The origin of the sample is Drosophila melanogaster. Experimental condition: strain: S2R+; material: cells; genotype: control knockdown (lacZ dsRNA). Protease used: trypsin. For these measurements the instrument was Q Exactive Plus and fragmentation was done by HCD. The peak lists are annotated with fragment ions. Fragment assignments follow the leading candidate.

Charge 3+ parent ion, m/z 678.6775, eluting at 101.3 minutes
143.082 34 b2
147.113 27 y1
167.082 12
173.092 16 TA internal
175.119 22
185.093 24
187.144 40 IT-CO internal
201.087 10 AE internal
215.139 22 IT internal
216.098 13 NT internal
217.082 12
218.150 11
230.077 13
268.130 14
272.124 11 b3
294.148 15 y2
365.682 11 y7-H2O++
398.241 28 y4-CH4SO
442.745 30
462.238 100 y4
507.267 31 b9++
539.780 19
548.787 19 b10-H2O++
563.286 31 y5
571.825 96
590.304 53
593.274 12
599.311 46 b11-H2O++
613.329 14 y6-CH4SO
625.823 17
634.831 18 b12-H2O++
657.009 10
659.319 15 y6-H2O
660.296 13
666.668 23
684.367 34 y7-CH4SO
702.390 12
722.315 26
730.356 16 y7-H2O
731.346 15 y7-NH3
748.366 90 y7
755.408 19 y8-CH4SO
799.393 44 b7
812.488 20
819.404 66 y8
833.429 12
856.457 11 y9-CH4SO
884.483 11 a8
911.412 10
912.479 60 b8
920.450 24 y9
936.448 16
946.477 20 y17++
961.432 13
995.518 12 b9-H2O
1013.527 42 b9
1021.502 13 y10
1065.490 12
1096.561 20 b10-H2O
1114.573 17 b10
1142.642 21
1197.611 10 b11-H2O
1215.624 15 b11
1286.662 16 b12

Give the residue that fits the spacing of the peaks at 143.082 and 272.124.
The gap is 129.042, which matches glutamate (E), residue mass 129.043.

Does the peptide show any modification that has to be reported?
Yes. Modification entry: oxidation on M18.

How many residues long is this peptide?
Length: 19 residues.

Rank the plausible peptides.
1) AAEELREITTTAANTPAM[+15.9949]K, high

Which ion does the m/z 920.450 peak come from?
The m/z 920.450 peak is y9, meaning the last 9 residues (TAANTPAMK), charge 1+.

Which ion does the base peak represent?
m/z 462.238 is labelled y4, which refers to the last 4 residues (PAMK), charge 1+.

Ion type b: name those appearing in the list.
b2, b3, b7, b8, b9, b10, b11 and b12.